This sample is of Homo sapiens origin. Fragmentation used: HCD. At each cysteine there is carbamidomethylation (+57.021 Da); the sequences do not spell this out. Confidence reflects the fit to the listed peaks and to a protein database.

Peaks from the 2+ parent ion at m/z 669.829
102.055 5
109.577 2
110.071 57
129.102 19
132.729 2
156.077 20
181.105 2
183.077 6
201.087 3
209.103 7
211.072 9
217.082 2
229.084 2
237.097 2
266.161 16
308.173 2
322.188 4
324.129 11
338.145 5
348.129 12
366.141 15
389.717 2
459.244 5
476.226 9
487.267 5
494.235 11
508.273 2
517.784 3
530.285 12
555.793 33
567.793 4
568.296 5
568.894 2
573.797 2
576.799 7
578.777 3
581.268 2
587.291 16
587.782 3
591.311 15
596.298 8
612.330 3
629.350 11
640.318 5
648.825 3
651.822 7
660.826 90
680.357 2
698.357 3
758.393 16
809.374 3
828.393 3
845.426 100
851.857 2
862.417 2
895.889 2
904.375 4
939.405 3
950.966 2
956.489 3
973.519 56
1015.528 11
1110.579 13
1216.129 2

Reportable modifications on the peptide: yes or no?
The answer is yes: acetylation on the N-terminus.

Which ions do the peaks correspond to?
E immonium 102.055, H immonium 110.071, a(2) 201.087, int(AH) 209.103, b(2)-H2O 211.072, int(SE) 217.082, b(2) 229.084, int(HK) 266.161, int(VAH) 308.173, y(2) 322.188, a(3) 338.145, b(3)-H2O 348.129, b(3) 366.141, y(3) 459.244, b(4)-H2O 476.226, y(8)(2+) 487.267, b(4) 494.235, y(4) 530.285, y(9)(2+) 555.793, b(10)-NH3(2+) 578.777, b(5) 581.268, b(10)(2+) 587.291, y(10)(2+) 591.311, y(5)-NH3 612.330, y(5) 629.350, precursor-H2O(2+) 660.826, y(6) 758.393, b(7) 809.374, y(7)-NH3 828.393, y(7) 845.426, y(8)-NH3 956.489, y(8) 973.519, y(9) 1110.579

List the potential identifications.
(+42.01)-DAHKSEVAHRF (confidence 99%)

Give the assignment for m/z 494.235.
Ion: b(4). m/z: 494.235. Corresponds to the first 4 residues (DAHK), charge 1+.

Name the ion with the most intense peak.
The ion y(7) gives the peak at m/z 845.426; it corresponds to the last 7 residues (SEVAHRF), charge 1+.